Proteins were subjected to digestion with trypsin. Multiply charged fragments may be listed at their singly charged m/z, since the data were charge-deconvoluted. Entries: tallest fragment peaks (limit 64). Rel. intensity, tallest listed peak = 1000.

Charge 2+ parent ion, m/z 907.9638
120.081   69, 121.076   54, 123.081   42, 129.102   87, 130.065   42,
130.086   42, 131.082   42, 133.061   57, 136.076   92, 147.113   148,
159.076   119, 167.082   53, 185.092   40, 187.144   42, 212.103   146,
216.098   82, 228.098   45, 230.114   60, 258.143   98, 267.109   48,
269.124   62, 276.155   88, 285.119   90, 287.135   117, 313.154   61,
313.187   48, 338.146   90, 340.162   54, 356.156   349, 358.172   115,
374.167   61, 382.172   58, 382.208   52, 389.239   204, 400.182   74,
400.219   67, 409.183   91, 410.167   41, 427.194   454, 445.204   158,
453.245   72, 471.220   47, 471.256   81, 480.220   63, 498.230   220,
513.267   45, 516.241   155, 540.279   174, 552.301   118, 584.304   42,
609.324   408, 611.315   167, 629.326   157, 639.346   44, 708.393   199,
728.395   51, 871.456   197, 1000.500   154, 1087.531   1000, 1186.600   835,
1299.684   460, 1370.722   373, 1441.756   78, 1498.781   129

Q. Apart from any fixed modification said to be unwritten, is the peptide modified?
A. No modification to report.

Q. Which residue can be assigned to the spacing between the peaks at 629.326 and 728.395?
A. Observed difference: 99.069. Matching residue: valine (V). Residue mass: 99.068.

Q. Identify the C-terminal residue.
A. K (lysine).

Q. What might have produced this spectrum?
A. ASASGAALVSEYVGYLEK 99%

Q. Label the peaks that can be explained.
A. 129.102 (y1-H2O+) | 130.086 (y1-NH3+) | 131.082 (a2+) | 136.076 (imm. Y) | 147.113 (y1+) | 159.076 (b2+) | 212.103 (b3-H2O+) | 216.098 (int(ASG)) | 230.114 (b3+) | 258.143 (y2-H2O+) | 276.155 (y2+) | 287.135 (int(ASGA)) | 313.187 (int(GAAL)) | 356.156 (b5-H2O+) | 374.167 (b5+) | 389.239 (y3+) | 427.194 (b6-H2O+) | 445.204 (b6+) | 498.230 (b7-H2O+) | 516.241 (b7+) | 552.301 (y4+) | 609.324 (y5+) | 611.315 (b8-H2O+) | 629.326 (b8+) | 708.393 (y6+) | 728.395 (b9+) | 871.456 (y7+) | 1000.500 (y8+) | 1087.531 (y9+) | 1186.600 (y10+) | 1299.684 (y11+) | 1370.722 (y12+) | 1441.756 (y13+) | 1498.781 (y14+)

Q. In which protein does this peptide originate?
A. Acetyl-CoA carboxylase 1-like isoform X1 (LOC104245666, A0A1U7Y923, Nicotiana sylvestris), residues 621 to 638 (shared; other genes: 2).

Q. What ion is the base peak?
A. Ion: y9+. m/z: 1087.531. Corresponds to the last 9 residues (SEYVGYLEK), charge 1+.